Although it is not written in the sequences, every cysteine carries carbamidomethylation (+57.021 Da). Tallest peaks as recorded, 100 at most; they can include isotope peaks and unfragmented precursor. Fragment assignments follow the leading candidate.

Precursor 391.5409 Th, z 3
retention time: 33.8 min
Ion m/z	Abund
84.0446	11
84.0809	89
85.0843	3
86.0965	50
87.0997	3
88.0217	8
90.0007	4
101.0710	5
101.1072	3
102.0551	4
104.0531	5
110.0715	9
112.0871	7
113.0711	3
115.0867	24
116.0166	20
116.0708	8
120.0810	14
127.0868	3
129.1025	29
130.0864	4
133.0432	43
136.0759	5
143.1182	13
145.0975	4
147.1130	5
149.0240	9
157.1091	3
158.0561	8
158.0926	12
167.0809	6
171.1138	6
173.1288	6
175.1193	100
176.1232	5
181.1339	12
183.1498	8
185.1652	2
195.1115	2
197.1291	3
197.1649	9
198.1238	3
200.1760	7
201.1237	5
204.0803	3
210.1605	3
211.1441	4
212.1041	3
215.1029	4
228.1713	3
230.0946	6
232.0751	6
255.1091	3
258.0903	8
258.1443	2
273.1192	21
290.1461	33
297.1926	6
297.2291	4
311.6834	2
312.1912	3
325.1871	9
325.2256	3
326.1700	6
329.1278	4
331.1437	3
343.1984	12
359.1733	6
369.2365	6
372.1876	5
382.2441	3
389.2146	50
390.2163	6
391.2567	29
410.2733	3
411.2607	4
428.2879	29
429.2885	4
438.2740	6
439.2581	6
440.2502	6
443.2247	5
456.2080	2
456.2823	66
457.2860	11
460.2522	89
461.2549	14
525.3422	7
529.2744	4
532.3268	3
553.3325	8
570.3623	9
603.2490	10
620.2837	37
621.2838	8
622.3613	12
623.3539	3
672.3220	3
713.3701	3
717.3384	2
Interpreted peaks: y1 +R (175.1193); y2 +D (290.1461); y3 +V (389.2146); y3^2+ (195.1115); y4 +A (460.2522); y5 +C (620.2837); y6 +P (717.3384); y6^2+ (359.1733); b2 +KV (228.1713); b3 +D (343.1984); b4 +L (456.2823); b5 +P (553.3325); b6 +C (713.3701); y1-H2O (157.1091); y1-NH3 (158.0926); y2-NH3 (273.1192); y3-NH3 (372.1876); y4-NH3 (443.2247); b2-H2O (210.1605); b2-NH3 (211.1441); b3-H2O (325.1871); b3-NH3 (326.1700); b4-H2O (438.2740); b4-NH3 (439.2581); a1 (101.1072); a2 (200.1760); a4 (428.2879); a5 (525.3422); internal AV-CO (143.1182); internal AV (171.1138); internal CA-CO (204.0803); internal VD (215.1029); internal PC-CO (230.0946); internal CA (232.0751); internal PC (258.0903); internal PCA (329.1278); internal CAV (331.1437); Imm-K-NH3 (84.0809); Imm-L/I (86.0965); Imm-R-NH3 (112.0871); Imm-C(cam) (133.0432); Imm-K-NH3 isotope (85.0843); Imm-L/I isotope (87.0997); y1 isotope (176.1232); y3 isotope (390.2163); a4 isotope (429.2885); b4 isotope (457.2860); y4 isotope (461.2549); y5 isotope (621.2838)
Peptide matches:
* KVDLPCAVDR (confident)
Mods: only the fixed ones
Intensity explained: 70%
Backbone bonds with an ion: 8 of 9
From protein: Coatomer alpha subunit, putative (BN1205_090650, B9QK32)

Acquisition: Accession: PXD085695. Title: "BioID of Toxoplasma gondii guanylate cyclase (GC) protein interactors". Sample: Toxoplasma gondii RH. The sample: strain: RH; material: tachyzoites (purified from human foreskin fibroblasts); treatment: biotin 160 µM; time: 18 h; medium: D10 medium on human foreskin fibroblasts; extract: streptavidin pull-down of biotinylated proteins, on-bead trypsin digest. Digest: trypsin. Acquired on Q Exactive.